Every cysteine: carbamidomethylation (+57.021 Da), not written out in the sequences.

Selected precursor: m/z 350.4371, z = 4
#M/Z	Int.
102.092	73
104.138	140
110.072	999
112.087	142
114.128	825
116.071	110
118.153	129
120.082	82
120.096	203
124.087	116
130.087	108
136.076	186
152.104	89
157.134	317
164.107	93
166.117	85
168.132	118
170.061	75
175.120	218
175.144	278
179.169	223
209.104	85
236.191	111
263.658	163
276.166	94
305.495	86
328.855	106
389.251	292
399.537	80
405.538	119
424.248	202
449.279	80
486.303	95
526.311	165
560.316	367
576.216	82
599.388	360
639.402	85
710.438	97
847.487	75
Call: ALDDHHALHLTR, probability 0.99
Mods: none | Theoretical neutral mass: 1397.7164 Da | Bond coverage: 9 of 11 | Protein's organism: Homo sapiens | Precursor neutral mass: 1397.719 Da
What each peak is:
  110.072 imm(H)
  157.134 a2
  389.251 y3
  175.120 y1
  424.248 y7^2
  526.311 y4
  263.658 y4^2
  112.087 imm(R-17)
  405.538 y10^3
  328.855 y8^3
  710.438 y6
  276.166 y2
  639.402 y5
  847.487 y7

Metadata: The biological source of the sample is Homo sapiens. Recorded for this sample: method: dimethyl labeling, forward. Tandem mass spectra were obtained by HCD.